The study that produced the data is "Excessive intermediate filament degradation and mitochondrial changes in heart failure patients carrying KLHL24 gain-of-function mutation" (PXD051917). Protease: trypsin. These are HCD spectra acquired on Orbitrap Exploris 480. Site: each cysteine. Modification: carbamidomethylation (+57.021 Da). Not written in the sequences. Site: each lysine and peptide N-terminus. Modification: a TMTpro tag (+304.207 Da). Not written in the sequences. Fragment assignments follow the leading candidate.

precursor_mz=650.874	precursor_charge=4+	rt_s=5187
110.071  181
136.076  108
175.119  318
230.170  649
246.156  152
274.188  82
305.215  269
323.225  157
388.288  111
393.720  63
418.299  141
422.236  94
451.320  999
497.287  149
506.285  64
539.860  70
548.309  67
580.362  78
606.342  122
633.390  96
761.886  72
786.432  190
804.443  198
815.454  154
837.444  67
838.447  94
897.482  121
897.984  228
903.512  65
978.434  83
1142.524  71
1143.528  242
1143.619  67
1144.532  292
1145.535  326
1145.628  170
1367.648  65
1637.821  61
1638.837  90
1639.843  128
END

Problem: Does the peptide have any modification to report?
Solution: No, there is none to report.

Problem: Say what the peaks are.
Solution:
175.119 → y1
246.156 → y2
497.287 → y6 2+
761.886 → y11 2+
418.299 → b1
539.860 → b4 2+
305.215 → tag ion

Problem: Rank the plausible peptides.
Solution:
1. LKLDGLDEDGEKEAR, probability 99%

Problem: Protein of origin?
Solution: Alpha-2-macroglobulin receptor-associated protein (LRPAP1, P30533), residues 96 to 110.